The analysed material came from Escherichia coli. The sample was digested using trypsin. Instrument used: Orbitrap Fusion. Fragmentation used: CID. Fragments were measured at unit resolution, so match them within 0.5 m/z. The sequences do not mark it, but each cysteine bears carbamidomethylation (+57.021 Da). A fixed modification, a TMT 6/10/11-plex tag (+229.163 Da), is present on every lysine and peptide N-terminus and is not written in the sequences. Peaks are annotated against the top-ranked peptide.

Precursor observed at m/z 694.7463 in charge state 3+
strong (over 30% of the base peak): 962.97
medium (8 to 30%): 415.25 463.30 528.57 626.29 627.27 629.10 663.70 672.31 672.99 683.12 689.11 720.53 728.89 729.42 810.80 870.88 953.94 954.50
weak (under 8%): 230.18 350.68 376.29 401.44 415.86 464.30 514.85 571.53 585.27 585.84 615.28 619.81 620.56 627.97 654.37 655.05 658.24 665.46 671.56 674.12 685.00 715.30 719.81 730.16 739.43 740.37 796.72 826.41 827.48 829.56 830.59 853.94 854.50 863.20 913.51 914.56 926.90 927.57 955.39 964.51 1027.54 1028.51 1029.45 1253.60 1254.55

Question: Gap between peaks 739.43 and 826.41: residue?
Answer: The gap amounts to 86.98; the matching residue is serine (S) at residue mass 87.03.

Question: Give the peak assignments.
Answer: y1 +K at 376.29 | y2 +S at 463.30 | y3 +Y at 626.29 | y4 +I at 739.43 | y5 +S at 826.41 | y6 +S at 913.51 | y7 +N at 1027.54 | y9 +PE at 1253.60 | y11^2+ +KE at 870.88 | b3 +LKE at 829.56 | b3^2+ at 415.25 | b5^2+ +PE at 528.57 | b6^2+ +N at 585.27 | b7^2+ +S at 629.10 | b8^2+ +S at 672.31 | b9^2+ +I at 728.89 | b10^2+ +Y at 810.80 | b11^2+ +S at 853.94 | b8-H2O^2+ or b8-NH3^2+ at 663.70 | p-H2O^3+ at 689.11 | y2 13C at 464.30 | y4 13C at 740.37 | y5 13C at 827.48 | b3 13C at 830.59 | y6 13C at 914.56 | y7 13C at 1028.51 | y9 13C at 1254.55

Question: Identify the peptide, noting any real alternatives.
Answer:
#1 LKEPENSSIYSK: very high, 99%

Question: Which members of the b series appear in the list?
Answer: b3, b5, b6, b7, b8, b9, b10 and b11.

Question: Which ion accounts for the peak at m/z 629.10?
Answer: The peak at m/z 629.10 belongs to b7^2+, i.e. the first 7 residues (LKEPENS), charge 2+.

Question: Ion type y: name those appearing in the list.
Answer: y1, y2, y3, y4, y5, y6, y7, y9 and y11.